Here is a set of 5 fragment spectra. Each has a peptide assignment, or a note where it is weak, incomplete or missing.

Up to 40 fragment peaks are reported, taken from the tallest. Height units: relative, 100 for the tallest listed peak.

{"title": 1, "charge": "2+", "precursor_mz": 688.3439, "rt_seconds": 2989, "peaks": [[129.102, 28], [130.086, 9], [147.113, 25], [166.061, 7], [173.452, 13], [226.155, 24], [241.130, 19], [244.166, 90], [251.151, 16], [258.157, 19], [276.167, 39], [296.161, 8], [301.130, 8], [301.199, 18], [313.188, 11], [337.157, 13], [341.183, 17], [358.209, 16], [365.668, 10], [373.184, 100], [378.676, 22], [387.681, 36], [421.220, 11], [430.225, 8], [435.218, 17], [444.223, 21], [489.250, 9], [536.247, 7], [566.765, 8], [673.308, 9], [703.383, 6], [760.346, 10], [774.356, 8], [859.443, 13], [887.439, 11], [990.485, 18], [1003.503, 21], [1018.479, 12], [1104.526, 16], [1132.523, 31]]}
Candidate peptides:
1) TRN[+0.9840]YHTLMNPK: secure
Mods: deamidation on N3; Elemental formula: C59H94N18O18S
Fragment assignments: 129.102 [y1-H2O]; 130.086 [y1-NH3]; 147.113 [y1]; 226.155 [y2-H2O]; 241.130 [b2-NH3]; 244.166 [y2]; 258.157 [b2]; 301.130 [internal-YH]; 337.157 [b5^2]; 341.183 [y3-NH3]; 358.209 [y3]; 373.184 [b3]; 378.676 [b6-H2O^2]; 387.681 [b6^2]; 435.218 [b7-H2O^2]; 444.223 [b7^2]; 489.250 [y4]; 536.247 [b4]; 566.765 [b9^2]; 673.308 [b5]; 703.383 [y6]; 774.356 [b6]; 859.443 [a7]; 887.439 [b7]; 990.485 [a8]; 1003.503 [y8]; 1018.479 [b8]; 1104.526 [a9]; 1132.523 [b9]

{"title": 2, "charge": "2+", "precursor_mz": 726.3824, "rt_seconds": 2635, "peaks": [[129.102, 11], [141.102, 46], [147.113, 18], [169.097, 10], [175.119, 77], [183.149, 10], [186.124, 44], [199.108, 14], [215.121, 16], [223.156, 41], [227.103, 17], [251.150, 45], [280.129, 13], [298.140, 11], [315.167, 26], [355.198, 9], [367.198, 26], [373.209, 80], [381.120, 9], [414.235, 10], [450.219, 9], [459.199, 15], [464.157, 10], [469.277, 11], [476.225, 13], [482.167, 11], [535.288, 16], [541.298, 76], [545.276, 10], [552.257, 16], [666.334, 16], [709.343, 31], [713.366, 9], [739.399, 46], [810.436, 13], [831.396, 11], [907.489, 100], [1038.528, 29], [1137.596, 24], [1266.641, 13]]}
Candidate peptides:
1) [+57.0215]-KEVMPAPTPAPEK: uncertain
2) K[+57.0215]EVMPAPTPAPEK: uncertain
The site of the modification is ambiguous.
Fragment assignments for the first candidate: 129.102 [y1-H2O]; 141.102 [internal-PA-CO]; 147.113 [y1]; 169.097 [internal-PA]; 186.124 [b1]; 199.108 [internal-PT]; 227.103 [internal-PE]; 298.140 [b2-NH3]; 315.167 [b2]; 355.198 [y3-H2O]; 367.198 [internal-PAPT]; 373.209 [y3]; 414.235 [b3]; 535.288 [internal-PAPTPA]; 541.298 [y5]; 545.276 [b4]; 713.366 [b6]; 739.399 [y7]; 810.436 [y8]; 907.489 [y9]; 1038.528 [y10]; 1137.596 [y11]; 1266.641 [y12]

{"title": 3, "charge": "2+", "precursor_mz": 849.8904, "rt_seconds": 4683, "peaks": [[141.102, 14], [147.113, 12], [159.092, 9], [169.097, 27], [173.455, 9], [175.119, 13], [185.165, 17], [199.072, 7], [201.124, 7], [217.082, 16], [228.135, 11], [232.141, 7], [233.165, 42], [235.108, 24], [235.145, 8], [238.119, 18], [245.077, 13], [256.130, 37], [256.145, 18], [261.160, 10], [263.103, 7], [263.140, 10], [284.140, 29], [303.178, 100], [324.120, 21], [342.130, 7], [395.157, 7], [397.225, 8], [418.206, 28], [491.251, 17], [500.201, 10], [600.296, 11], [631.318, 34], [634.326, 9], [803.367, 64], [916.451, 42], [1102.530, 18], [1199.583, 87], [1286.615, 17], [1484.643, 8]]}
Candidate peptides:
1) EDPASPWLGDNVN[+0.9840]AGR: secure
Mods: deamidation on N13; Elemental formula: C72H107N21O27
Fragment assignments: 141.102 [internal-PA-CO]; 159.092 [imm W]; 169.097 [internal-PA]; 175.119 [y1]; 217.082 [a2]; 232.141 [y2]; 238.119 [internal-PAS-H2O]; 245.077 [b2]; 256.130 [internal-PAS]; 256.145 [internal-PW-CO]; 284.140 [internal-PW]; 303.178 [y3]; 324.120 [b3-H2O]; 342.130 [b3]; 395.157 [b4-H2O]; 397.225 [internal-PWL]; 418.206 [y4]; 500.201 [b5]; 600.296 [y11^2]; 631.318 [y6]; 803.367 [y8]; 916.451 [y9]; 1102.530 [y10]; 1199.583 [y11]; 1286.615 [y12]

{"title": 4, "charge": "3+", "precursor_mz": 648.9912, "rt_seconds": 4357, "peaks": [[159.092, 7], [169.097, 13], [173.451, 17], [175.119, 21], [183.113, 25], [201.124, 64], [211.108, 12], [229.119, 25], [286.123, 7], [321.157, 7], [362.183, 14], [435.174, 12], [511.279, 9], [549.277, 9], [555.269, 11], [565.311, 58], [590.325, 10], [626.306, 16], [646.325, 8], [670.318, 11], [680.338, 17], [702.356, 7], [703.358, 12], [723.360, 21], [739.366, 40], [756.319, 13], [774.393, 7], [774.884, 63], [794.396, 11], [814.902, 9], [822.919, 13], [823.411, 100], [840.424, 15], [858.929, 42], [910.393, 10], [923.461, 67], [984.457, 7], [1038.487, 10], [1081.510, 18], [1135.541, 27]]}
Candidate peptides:
1) EVAPAWRPN[+0.9840]GSVDVQYR: secure
Mods: deamidation on N9; Elemental formula: C86H129N25O27
Fragment assignments: 159.092 [imm W]; 169.097 [internal-AP]; 175.119 [y1]; 201.124 [a2]; 211.108 [b2-H2O]; 229.119 [b2]; 321.157 [y2-NH3]; 511.279 [internal-PAWR]; 549.277 [y14^3]; 555.269 [internal-WRPN[+0.9840]]; 565.311 [y4]; 646.325 [y11^2]; 680.338 [y5]; 723.360 [internal-PAWRPN[+0.9840]]; 739.366 [y12^2]; 774.884 [y13^2]; 814.902 [y14-NH3^2]; 823.411 [y14^2]; 858.929 [y15^2]; 923.461 [y8]; 1038.487 [y9]; 1135.541 [y10]

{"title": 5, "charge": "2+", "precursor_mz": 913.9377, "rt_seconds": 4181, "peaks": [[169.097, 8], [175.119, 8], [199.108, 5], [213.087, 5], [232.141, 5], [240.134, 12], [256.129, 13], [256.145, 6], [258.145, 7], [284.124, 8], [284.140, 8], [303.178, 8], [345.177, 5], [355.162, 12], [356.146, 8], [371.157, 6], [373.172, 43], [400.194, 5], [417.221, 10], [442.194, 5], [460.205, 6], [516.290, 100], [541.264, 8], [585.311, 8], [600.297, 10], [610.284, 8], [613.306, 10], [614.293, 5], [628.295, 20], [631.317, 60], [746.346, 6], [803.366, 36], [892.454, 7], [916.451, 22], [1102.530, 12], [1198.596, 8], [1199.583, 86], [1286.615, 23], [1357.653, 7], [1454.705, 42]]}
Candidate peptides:
1) KEDPASPWLGDN[+0.9840]VNAGR: secure
Mods: deamidation on N12; Elemental formula: C78H119N23O28
Fragment assignments: 169.097 [internal-PA]; 175.119 [y1]; 213.087 [internal-DP]; 232.141 [y2]; 240.134 [b2-H2O]; 256.129 [internal-PAS]; 256.145 [internal-PW-CO]; 258.145 [b2]; 284.124 [internal-DPA]; 284.140 [internal-PW]; 303.178 [y3]; 345.177 [a3]; 355.162 [b3-H2O]; 356.146 [b3-NH3]; 371.157 [internal-DPAS]; 373.172 [b3]; 400.194 [y4-NH3]; 417.221 [y4]; 516.290 [y5]; 541.264 [b5]; 600.297 [y11^2]; 610.284 [b6-H2O]; 614.293 [y6-NH3]; 628.295 [b6]; 631.317 [y6]; 746.346 [y7]; 803.366 [y8]; 916.451 [y9]; 1102.530 [y10]; 1199.583 [y11]; 1286.615 [y12]; 1357.653 [y13]; 1454.705 [y14]

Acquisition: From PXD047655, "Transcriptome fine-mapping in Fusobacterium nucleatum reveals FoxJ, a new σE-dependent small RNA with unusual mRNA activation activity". Derived from Fusobacterium nucleatum subsp. nucleatum ATCC 23726. The enzyme used for digestion was trypsin. The fragmentation method was HCD, and the measurements were made on Orbitrap Fusion.